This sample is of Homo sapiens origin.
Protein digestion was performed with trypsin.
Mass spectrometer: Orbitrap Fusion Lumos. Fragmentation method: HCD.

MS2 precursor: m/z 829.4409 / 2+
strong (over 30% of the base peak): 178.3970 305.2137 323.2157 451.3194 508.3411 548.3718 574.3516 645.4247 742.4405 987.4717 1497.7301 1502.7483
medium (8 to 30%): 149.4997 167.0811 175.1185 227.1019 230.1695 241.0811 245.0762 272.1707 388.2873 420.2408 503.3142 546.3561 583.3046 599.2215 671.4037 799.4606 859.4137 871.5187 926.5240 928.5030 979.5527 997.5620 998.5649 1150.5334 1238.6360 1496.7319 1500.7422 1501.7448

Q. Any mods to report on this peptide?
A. Yes. On the peptide: a TMTpro tag on the N-terminus and a TMTpro tag on K8.

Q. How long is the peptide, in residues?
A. A total of 8 residues.

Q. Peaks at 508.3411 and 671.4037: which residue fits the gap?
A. The residue mass of tyrosine (Y) is 163.0633, which matches the gap of 163.0626.

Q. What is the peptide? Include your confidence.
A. (+304.21)-DYFEQYGK(+304.21) (0.99)

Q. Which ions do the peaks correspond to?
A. 451.3194 -> y1; 508.3411 -> y2; 671.4037 -> y3; 799.4606 -> y4; 928.5030 -> y5; 1238.6360 -> y7; 420.2408 -> b1; 583.3046 -> b2; 859.4137 -> b4; 987.4717 -> b5; 1150.5334 -> b6; 305.2137 -> whole tag

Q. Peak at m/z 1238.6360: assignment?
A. m/z 1238.6360 is labelled y7, which refers to the last 7 residues (YFEQYGK), charge 1+.